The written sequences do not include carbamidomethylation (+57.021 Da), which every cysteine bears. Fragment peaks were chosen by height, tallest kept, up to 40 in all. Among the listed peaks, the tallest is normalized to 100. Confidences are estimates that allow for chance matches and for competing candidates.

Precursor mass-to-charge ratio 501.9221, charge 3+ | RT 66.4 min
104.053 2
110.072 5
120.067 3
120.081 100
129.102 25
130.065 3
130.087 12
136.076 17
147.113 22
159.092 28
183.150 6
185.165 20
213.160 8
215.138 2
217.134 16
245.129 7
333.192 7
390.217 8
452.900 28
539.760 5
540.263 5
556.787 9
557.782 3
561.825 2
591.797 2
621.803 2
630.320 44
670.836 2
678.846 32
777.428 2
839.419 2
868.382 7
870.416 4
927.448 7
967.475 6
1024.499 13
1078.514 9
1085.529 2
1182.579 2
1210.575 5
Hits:
* FPFFRGAYQGWK - 99%
Mods: none; Formula: C76H98N18O15; Theoretical neutral mass: 1502.7459 Da; Cleavages seen: 6 of 11; Measured neutral mass: 1502.744 Da
Matched peaks:
104.053 2 none
110.072 5 none
120.067 3 none
120.081 100 immonium F
129.102 25 y1-H2O
130.065 3 none
130.087 12 y1-NH3
136.076 17 immonium Y
147.113 22 y1
159.092 28 immonium W
183.150 6 none
185.165 20 none
213.160 8 none
215.138 2 none
217.134 16 a2
245.129 7 b2
333.192 7 y2
390.217 8 y3
452.900 28 y11 3+
539.760 5 none
540.263 5 none
556.787 9 y9 2+
557.782 3 b9 2+
561.825 2 none
591.797 2 none
621.803 2 y10-NH3 2+
630.320 44 y10 2+
670.836 2 none
678.846 32 y11 2+
777.428 2 none
839.419 2 none
868.382 7 none
870.416 4 none
927.448 7 none
967.475 6 none
1024.499 13 none
1078.514 9 none
1085.529 2 none
1182.579 2 none
1210.575 5 none

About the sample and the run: The origin of the sample is Homo sapiens. Sample details: strain: U2OS; treatment: untreated; time: 0 h; extract: His10-SUMO-2 conjugate purification (denaturing). enzyme=trypsin. The experiment used HCD for fragmentation.